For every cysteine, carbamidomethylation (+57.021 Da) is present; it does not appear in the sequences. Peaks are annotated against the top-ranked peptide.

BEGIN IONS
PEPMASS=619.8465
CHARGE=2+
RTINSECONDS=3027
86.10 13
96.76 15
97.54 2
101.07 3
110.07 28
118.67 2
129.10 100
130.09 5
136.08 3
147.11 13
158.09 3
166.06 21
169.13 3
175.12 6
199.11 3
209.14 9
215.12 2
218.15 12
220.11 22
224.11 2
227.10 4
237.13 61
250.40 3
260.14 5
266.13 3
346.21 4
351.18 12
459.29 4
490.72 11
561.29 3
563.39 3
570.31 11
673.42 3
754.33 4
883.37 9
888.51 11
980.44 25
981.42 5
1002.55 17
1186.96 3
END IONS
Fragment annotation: 129.10 = y1-H2O, 237.13 = b2, 110.07 = imm. H, 1002.55 = y9, 147.11 = y1, 86.10 = imm. L/I, 218.15 = y2, 351.18 = b3, 888.51 = y8, 570.31 = y10^2, 209.14 = a2, 130.09 = y1-NH3, 459.29 = y4, 346.21 = y3, 673.42 = y6, 101.07 = imm. Q
First choice: VHNSQTILQAK
Chance of being right: 99%
PTMs: none
Precursor mass error: +0.5 ppm
Backbone bonds with an ion: 8 of 10
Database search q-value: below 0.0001
Protein match: Ubiquitin-like domain-containing protein (TRIADDRAFT_28315, B3S315)
Protein positions: 146-156

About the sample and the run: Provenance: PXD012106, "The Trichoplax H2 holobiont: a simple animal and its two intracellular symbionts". Taxon: Trichoplax sp. H2. Conditions of this sample: material: whole animals. Proteolysis was carried out with trypsin. The instrument in this experiment was Q Exactive; ions were fragmented by HCD.